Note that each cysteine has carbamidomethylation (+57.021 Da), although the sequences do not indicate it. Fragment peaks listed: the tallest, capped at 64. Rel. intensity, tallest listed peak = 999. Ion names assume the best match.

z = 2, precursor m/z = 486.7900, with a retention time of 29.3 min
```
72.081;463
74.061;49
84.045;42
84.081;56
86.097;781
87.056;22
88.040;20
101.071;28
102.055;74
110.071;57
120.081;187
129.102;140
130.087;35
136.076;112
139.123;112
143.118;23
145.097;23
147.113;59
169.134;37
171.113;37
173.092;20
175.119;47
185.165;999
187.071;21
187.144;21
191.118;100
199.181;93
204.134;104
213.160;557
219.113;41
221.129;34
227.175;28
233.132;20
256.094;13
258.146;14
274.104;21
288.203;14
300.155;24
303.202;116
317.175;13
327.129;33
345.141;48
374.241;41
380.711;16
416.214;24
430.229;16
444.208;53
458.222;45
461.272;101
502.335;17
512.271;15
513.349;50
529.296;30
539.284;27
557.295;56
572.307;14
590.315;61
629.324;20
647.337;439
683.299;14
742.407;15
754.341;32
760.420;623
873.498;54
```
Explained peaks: 147.113 = y1; 204.134 = y2; 303.202 = y3; 374.241 = y4; 461.272 = y5; 590.315 = y6; 647.337 = y7; 760.420 = y8; 380.711 = y8++; 873.498 = y9; 213.160 = b2; 129.102 = y1-H2O; 130.087 = y1-NH3; 572.307 = y6-H2O; 629.324 = y7-H2O; 742.407 = y8-H2O; 185.165 = a2; 143.118 = internal LG-CO; 171.113 = internal LG; 187.071 = internal GE; 199.181 = internal LL-CO; 227.175 = internal LL; 256.094 = internal GES-H2O; 258.146 = internal SAV; 274.104 = internal GES; 300.155 = internal LGE; 345.141 = internal GESA; 72.081 = V immonium; 84.045 = E-H2O immonium; 84.081 = K-NH3 immonium; 86.097 = L/I immonium; 102.055 = E immonium
Match: VLLGESAVGK
Estimated confidence: confident, 99%
PTMs: none
Calculated monoisotopic mass: 971.5651 Da
Explained intensity: 79%
Bonds covered: 9 of 9
Organism: Sordaria macrospora
Precursor neutral mass: 971.565 Da
Termini: one end was not made by the enzyme

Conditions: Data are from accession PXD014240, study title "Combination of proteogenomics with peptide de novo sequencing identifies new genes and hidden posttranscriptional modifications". Sample origin: Sordaria macrospora. Conditions of this sample: strain: R19027 (wild type); genotype: wild type; genome: PRJNA391581; material: mycelium; time: 7 days; medium: BMM liquid medium; method: trypsin digestion, pH 8. Peptides were produced with trypsin as the protease.